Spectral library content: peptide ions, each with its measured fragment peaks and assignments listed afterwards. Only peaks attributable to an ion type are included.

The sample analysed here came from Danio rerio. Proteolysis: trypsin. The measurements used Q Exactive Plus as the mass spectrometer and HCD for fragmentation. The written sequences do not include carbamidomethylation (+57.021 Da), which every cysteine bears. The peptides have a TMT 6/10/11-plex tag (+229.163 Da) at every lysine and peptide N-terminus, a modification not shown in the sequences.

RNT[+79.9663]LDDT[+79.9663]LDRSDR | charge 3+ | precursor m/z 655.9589
1) 926.48|11 = b6-H3PO4
2) 909.43|8 = b5
3) 811.46|9 = b5-H3PO4
4) 623.30|100 = prec-H3PO4+++
5) 594.28|9 = y10-H3PO4++
6) 583.35|14 = b3-H3PO4
7) 554.25|6 = b7-H3PO4++
8) 512.73|7 = b6++
9) 480.23|48 = y8-H3PO4++
10) 463.75|8 = b6-H3PO4++
11) 422.72|46 = y7-H3PO4++
12) 406.23|9 = b5-H3PO4++
13) 386.27|6 = b1
14) 381.20|17 = y6++
15) 348.72|9 = b4-H3PO4++
16) 341.17|6 = b3++
17) 292.18|17 = b3-H3PO4++
18) 267.14|32 = y4++
19) 230.17|9 = intact tag
20) 175.12|100 = y1
21) 157.11|7 = y1-H2O
22) 112.09|16 = Imm-R-NH3
Posterior probability: 98%

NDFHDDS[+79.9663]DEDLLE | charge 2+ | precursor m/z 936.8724
1) 1401.54|3 = b10-H3PO4
2) 1157.47|2 = b8-H3PO4
3) 1042.44|2 = b7-H3PO4
4) 973.42|6 = b6
5) 858.39|11 = b5
6) 814.36|2 = b12-H3PO4++
7) 806.80|5 = b11++
8) 757.81|15 = b11-H3PO4++
9) 750.26|71 = b10++
10) 743.36|15 = b4
11) 741.25|9 = b10-H2O++
12) 715.37|4 = a4
13) 701.27|100 = b10-H3PO4++
14) 683.75|2 = b9-H2O++
15) 643.76|14 = b9-H3PO4++
16) 628.22|9 = b8++
17) 606.31|14 = b3
18) 579.24|29 = b8-H3PO4++
19) 578.31|2 = a3
20) 521.72|10 = b7-H3PO4++
21) 487.21|15 = b6++
22) 459.24|23 = b2
23) 344.21|3 = b1
24) 261.14|6 = y2
25) 245.08|2 = internal-DE
26) 230.17|5 = intact tag
27) 229.12|2 = internal-DL
28) 227.17|2 = internal-LL
29) 201.12|2 = internal-DL-CO
30) 199.18|3 = internal-LL-CO
31) 148.06|3 = y1
32) 110.07|4 = Imm-H
Posterior probability: 99%

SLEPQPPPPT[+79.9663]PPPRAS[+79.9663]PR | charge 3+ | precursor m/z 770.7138
1) 1255.69|13 = b10-H3PO4
2) 1137.55|9 = y10-H3PO4
3) 957.46|18 = y8
4) 859.49|15 = y8-H3PO4
5) 784.44|100 = b5
6) 766.43|9 = b5-H2O
7) 756.44|17 = a5
8) 715.36|15 = y13-H3PO4++ 13C
9) 714.86|14 = y13-H3PO4++
10) 656.38|9 = b4
11) 559.33|74 = b3
12) 479.24|34 = y8++
13) 430.71|8 = y7++
14) 430.28|9 = b2
15) 430.25|71 = y8-H3PO4++
16) 317.20|14 = b1
17) 272.17|69 = y2
18) 230.17|45 = intact tag
19) 175.12|41 = y1
20) 112.09|9 = Imm-R-NH3
21) 102.06|12 = Imm-E
22) 101.07|10 = Imm-Q
Posterior probability: 99%

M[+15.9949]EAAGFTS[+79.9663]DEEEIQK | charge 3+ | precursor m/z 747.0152
1) 953.45|6 = b7
2) 875.50|11 = y5
3) 857.49|4 = y5-H2O
4) 852.41|49 = b6
5) 824.41|9 = a6
6) 788.41|14 = b6-CH4SO
7) 728.45|5 = y4-H2O
8) 705.34|27 = b5
9) 648.32|19 = b4
10) 641.34|9 = b5-CH4SO
11) 617.41|38 = y3
12) 584.32|6 = b4-CH4SO
13) 577.28|11 = b3
14) 513.28|3 = b3-CH4SO
15) 506.25|5 = b2
16) 504.33|100 = y2
17) 487.30|18 = y2-NH3
18) 486.32|6 = y2-H2O
19) 376.27|74 = y1
20) 309.21|3 = y3++
21) 259.09|11 = internal-EE
22) 252.67|5 = y2++
23) 244.16|3 = y2-NH3++
24) 241.08|8 = internal-EE-H2O
25) 231.10|5 = internal-EE-CO
26) 230.17|19 = intact tag
27) 120.08|22 = Imm-F
28) 102.05|8 = Imm-E
Posterior probability: 99%